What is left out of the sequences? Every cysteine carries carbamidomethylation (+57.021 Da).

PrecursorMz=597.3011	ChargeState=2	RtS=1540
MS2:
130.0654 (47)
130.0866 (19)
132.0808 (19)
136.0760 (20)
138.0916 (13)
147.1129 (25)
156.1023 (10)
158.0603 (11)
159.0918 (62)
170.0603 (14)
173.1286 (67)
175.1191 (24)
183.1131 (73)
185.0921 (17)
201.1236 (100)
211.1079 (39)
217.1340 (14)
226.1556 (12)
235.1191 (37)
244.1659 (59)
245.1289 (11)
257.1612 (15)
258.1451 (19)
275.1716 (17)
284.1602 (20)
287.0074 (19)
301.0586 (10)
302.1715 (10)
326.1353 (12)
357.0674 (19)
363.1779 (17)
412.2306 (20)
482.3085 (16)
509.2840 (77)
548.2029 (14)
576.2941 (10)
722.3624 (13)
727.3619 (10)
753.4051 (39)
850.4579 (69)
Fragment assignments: y1 +K (147.1129); y2 +Q (275.1716); y3 +H (412.2306); y4 +P (509.2840); y6 +PF (753.4051); y7 +P (850.4579); y1-NH3 (130.0866); y2-H2O (257.1612); y2-NH3 (258.1451); b2-H2O (211.1079); b3-H2O (326.1353); a2 (201.1236); PHQ internal (363.1779); PPFPH internal (576.2941)
Possible peptides:
1) EVDPPFPHQK (prob. 99%)
Modified residues: none
Theoretical neutral mass: 1192.5877 Da
Precursor mass error: -0.0 ppm
Bonds covered: 6 of 9
Protein's organism: Equus caballus
Precursor neutral mass: 1192.588 Da

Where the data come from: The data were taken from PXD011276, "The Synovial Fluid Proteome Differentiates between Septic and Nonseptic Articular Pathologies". The biological material was derived from Equus caballus. Conditions of this sample: material: synovial fluid; health: healthy; collection: post mortem, abattoir; extract: ProteoMiner low-abundance protein enrichment, on-bead tryptic digest. Proteolysis: trypsin. Instrument | Q Exactive.